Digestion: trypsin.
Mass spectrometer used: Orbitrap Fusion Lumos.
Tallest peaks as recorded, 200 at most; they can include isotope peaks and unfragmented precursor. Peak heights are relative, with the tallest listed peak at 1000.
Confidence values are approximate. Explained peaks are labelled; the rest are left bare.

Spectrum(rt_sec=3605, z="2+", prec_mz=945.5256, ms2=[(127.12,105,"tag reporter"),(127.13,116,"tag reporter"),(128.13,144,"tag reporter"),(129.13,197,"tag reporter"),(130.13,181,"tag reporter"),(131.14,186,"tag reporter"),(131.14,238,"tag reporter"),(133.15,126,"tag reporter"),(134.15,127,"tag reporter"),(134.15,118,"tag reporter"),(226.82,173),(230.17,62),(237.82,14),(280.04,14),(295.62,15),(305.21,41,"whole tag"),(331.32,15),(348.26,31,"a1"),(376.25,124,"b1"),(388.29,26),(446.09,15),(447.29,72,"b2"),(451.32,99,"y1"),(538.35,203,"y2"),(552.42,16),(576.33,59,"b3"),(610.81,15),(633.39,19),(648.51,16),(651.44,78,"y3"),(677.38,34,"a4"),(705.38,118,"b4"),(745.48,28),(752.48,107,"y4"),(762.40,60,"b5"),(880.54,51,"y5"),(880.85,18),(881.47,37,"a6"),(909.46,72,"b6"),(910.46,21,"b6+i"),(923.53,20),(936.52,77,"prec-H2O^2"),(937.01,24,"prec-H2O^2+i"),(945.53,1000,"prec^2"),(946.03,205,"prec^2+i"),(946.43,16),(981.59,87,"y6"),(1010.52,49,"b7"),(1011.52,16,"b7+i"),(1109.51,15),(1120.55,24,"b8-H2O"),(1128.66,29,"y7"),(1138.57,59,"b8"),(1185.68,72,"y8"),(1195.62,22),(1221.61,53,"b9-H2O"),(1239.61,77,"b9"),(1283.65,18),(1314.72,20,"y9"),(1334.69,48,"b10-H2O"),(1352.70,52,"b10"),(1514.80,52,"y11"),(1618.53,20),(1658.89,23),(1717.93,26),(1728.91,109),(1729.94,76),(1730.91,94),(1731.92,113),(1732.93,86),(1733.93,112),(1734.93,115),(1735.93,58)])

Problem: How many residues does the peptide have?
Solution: 12 residues long.

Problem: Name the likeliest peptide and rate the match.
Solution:
* [+304.2071]-AAEEGFTQTISK[+304.2071], 0.99